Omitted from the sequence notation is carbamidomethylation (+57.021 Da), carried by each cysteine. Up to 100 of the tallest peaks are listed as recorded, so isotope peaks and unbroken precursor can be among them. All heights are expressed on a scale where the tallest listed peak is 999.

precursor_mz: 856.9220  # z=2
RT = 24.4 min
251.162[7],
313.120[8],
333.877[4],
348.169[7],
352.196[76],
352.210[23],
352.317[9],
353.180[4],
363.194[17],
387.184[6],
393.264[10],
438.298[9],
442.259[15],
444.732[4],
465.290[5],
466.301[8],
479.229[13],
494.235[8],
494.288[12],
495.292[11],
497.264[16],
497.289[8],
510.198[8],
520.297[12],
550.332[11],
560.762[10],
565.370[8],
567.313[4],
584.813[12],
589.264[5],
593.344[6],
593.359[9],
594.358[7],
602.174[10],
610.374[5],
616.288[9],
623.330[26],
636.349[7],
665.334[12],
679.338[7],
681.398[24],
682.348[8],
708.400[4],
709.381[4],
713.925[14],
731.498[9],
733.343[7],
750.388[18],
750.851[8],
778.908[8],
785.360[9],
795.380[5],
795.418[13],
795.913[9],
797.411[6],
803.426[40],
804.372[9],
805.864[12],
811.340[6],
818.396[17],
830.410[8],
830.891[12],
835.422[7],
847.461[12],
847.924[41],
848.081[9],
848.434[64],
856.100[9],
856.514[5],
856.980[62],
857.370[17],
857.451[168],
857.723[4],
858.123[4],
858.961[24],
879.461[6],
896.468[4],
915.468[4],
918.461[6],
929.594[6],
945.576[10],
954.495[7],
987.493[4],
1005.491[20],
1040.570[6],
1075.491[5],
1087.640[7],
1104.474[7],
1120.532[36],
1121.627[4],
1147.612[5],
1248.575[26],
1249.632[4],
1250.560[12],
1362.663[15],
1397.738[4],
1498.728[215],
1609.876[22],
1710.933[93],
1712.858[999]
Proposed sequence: TIHIQDSTGHEFATR
Conf.: 45%
Other contenders: other (prob. 55%)
Fragment ions: y8 at 918.46; y9 at 1005.49; y10²⁺ at 560.76; y11 at 1248.58; y13 at 1498.73; b3 at 352.20; b4 at 465.29; b5 at 593.34; y9-H2O²⁺ at 494.24; precursor-H2O²⁺ at 847.92

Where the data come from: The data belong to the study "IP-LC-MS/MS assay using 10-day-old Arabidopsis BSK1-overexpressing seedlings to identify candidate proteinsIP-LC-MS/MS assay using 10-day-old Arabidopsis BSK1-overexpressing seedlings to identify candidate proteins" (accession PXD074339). Source species: Arabidopsis thaliana. Sample details: material: seedlings; time: 10 days; extract: anti-GFP immunoprecipitation. Peptides were produced with trypsin as the protease. Spectra were recorded on timsTOF Pro using CID fragmentation.